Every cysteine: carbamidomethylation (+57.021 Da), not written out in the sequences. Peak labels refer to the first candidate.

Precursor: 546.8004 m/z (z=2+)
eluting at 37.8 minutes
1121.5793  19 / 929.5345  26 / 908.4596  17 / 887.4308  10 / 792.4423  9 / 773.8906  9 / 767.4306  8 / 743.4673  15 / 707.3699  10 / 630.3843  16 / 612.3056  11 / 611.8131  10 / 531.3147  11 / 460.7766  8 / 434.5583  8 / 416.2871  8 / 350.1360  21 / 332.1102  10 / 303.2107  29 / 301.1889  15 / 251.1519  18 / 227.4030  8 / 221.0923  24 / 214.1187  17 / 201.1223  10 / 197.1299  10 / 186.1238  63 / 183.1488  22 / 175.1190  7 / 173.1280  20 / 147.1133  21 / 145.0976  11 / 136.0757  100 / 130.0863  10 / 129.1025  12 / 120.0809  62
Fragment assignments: y_1 (147.1133); y_4 (416.2871); y_5 (531.3147); y_6 (630.3843); y_7 (743.4673); y_9 (929.5345); b_2 (221.0923); b_3 (350.1360); y_1-H2O (129.1025); y_1-NH3 (130.0863); immonium Y (136.0757)
Best match: YGELVDLGVK, 0.99
Modifications: none
Elemental formula: C50H81N11O16
Mass error: -0.0 ppm
Matched intensity: 39%
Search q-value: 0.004
Source protein: Protein RecA (recA, P0A7G8)
Precursor neutral mass: 1091.586 Da
Termini: one end was not made by the enzyme
Order not shown by the fragments: L7-V9

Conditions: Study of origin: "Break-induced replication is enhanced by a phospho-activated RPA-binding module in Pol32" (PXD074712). The study covers Escherichia coli and Saccharomyces cerevisiae. Conditions of this sample: material: recombinant Trx-Pol32 RBM (aa 248-264) fusion protein expressed in E. coli; treatment: in vitro kinase reaction with TAP-tagged Cdc7. Protease used: trypsin. Instrument: Orbitrap Exploris 480 (fragmentation by HCD).